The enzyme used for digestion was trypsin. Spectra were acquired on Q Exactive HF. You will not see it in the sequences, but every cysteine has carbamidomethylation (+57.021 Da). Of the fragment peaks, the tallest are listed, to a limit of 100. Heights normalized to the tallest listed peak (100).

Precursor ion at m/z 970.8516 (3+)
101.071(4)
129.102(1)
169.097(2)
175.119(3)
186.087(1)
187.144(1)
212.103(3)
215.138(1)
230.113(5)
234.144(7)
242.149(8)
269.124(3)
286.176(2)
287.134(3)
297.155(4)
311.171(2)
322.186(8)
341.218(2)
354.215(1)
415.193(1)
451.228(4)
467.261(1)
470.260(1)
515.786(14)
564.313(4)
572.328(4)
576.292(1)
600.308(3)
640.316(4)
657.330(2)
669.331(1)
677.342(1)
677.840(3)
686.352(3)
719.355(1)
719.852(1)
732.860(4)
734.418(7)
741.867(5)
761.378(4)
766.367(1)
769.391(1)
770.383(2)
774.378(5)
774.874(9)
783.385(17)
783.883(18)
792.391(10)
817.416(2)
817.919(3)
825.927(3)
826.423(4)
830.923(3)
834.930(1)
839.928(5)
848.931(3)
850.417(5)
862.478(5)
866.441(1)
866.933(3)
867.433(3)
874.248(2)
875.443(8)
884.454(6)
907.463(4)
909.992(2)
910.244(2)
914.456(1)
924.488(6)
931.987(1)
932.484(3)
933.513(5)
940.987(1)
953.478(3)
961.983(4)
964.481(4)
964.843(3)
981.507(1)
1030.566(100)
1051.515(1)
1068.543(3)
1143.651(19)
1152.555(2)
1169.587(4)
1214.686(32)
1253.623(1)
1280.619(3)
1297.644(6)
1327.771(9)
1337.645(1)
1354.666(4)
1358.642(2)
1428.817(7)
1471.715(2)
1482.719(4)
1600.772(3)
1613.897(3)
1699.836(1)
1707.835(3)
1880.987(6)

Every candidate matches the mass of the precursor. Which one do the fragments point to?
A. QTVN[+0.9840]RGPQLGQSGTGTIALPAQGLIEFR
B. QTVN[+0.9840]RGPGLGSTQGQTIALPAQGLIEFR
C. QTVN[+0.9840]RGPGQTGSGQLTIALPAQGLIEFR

Selected: B, QTVN[+0.9840]RGPGLGSTQGQTIALPAQGLIEFR.

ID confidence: confident
Identified fragments: {"101.071": "a1", "169.097": "internal-PA", "175.119": "y1", "186.087": "internal-QG", "187.144": "internal-TI-CO", "212.103": "b2-H2O", "215.138": "internal-TI", "230.113": "b2", "269.124": "internal-TQG-H2O", "286.176": "internal-TIA", "287.134": "internal-TQG", "297.155": "internal-PAQ", "311.171": "b3-H2O", "322.186": "y2", "415.193": "internal-TQGQ", "451.228": "y3", "467.261": "y8²⁺", "515.786": "y9²⁺", "564.313": "y4", "572.328": "y10²⁺", "576.292": "b12-H2O²⁺", "600.308": "b5", "657.330": "b6", "669.331": "b14-NH3²⁺", "677.840": "b14²⁺", "732.860": "b15-H2O²⁺", "734.418": "y6", "741.867": "b15²⁺", "783.385": "b16-H2O²⁺", "783.883": "b16-NH3²⁺", "792.391": "b16²⁺", "839.928": "b17-H2O²⁺", "848.931": "b17²⁺", "862.478": "y7", "875.443": "b18-H2O²⁺", "884.454": "b18²⁺", "907.463": "b9-NH3", "924.488": "b9", "931.987": "b19-H2O²⁺", "932.484": "b19-NH3²⁺", "933.513": "y8", "940.987": "b19²⁺", "964.481": "b10-NH3", "964.843": "precursor-H2O³⁺", "981.507": "b10", "1030.566": "y9", "1051.515": "b11-NH3", "1068.543": "b11", "1143.651": "y10", "1152.555": "b12-NH3", "1169.587": "b12", "1214.686": "y11", "1280.619": "b13-NH3", "1297.644": "b13", "1327.771": "y12", "1337.645": "b14-NH3", "1354.666": "b14", "1428.817": "y13", "1482.719": "b15", "1613.897": "y15", "1880.987": "b19"}